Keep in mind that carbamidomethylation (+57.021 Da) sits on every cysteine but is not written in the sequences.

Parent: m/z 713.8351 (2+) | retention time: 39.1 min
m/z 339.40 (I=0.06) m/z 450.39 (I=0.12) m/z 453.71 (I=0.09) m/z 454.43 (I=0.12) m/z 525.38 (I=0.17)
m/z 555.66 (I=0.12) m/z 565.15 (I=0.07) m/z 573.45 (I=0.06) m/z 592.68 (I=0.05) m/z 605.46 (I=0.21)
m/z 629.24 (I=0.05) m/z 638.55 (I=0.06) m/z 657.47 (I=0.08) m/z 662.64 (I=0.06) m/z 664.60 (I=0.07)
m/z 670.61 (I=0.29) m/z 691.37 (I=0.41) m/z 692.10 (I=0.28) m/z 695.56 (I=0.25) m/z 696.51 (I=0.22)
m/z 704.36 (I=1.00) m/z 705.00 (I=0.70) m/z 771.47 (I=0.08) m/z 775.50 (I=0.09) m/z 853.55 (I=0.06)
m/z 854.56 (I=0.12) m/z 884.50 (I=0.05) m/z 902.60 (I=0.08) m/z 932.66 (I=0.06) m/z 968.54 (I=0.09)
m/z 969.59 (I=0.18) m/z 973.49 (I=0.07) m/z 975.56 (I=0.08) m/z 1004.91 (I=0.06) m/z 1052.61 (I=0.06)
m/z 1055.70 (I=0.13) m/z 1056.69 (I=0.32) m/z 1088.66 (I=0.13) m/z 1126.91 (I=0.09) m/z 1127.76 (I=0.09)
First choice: LGEASDSELADADK[+6.0201]
Probability correct: 99%
PTMs: a heavy SILAC label on K14
Formula: C51[13C]6H93N15O27
Calculated monoisotopic mass: 1425.6567 Da
Intensity explained: 45%
Neutral mass: 1425.656 Da
Order not shown by the fragments: S7-E8, A12-K14
Assignments:
704.36 parent-H2O++
1056.69 y10
969.59 y9
525.38 y5
1088.66 b11
854.56 y8
555.66 y11-H2O++
454.43 y4
1127.76 y11
657.47 y13++
771.47 b8-H2O
902.60 b9
973.49 b10
339.40 y3
573.45 b6
638.55 y6
629.24 y12++
884.50 b9-H2O

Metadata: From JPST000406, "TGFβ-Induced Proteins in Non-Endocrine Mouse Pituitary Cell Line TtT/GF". The biological material was derived from Mus musculus. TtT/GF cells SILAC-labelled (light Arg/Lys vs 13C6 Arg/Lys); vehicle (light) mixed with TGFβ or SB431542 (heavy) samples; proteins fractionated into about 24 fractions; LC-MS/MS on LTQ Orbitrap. Recorded for this sample: strain: TtT/GF; material: cultured cells; silac mix: vehicle (light) and TGFβ (heavy); fraction: fraction 1. For digestion, trypsin was used. For these measurements the instrument was LTQ Orbitrap. The fragment scans are low resolution (about ±0.5 m/z).